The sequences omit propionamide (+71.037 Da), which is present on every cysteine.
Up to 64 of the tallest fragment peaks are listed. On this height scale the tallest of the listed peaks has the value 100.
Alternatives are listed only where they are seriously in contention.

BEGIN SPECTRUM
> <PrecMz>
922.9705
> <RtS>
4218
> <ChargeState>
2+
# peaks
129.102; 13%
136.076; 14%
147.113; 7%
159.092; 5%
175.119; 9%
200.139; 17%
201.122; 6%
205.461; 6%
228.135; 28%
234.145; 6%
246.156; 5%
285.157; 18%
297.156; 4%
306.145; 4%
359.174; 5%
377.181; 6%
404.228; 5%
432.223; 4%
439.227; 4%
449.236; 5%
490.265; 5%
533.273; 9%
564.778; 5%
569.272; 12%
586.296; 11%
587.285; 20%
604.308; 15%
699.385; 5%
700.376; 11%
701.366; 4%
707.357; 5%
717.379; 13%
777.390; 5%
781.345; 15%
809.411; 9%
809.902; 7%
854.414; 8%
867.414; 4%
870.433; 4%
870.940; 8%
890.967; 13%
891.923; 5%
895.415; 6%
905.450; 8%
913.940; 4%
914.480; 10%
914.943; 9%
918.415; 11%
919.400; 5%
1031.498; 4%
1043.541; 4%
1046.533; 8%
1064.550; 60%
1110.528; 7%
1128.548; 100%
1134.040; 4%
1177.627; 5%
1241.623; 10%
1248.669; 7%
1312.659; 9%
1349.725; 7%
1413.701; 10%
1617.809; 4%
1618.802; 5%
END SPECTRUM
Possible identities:
1. NLGFTAIPLHGQM(ox)SQSK (secure)
Precursor error: +0.7 ppm
Matched intensity: 72%
Stretches of unproven order: N1-L2, G11-M13, S14-Q15
Peak identities:
mz,ion
129.10,y1-H2O
147.11,y1
200.14,a2
228.14,b2
234.15,y2
285.16,b3
306.15,int GFT
377.18,int GFTA
404.23,a4
432.22,b4
449.24,y4
533.27,b5
564.78,y10^2+
586.30,b6-H2O
587.29,b6-NH3
604.31,b6
699.39,b7-H2O
700.38,b7-NH3
707.36,y13^2+
781.35,y7
809.41,y15^2+
854.41,y8-CH4SO
890.97,precursor-CH4SO^2+
918.42,y8
1031.50,y9
1064.55,y10-CH4SO
1110.53,y10-H2O
1128.55,y10
1177.63,y11-CH4SO
1241.62,y11
1248.67,y12-CH4SO
1312.66,y12
1349.73,y13-CH4SO
1413.70,y13
1617.81,y15
1618.80,y15 M+1

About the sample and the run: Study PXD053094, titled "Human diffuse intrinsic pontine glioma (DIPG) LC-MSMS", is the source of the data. The sample under study is from Homo sapiens. Enzyme: trypsin. Run on Q Exactive HF, fragmented with HCD.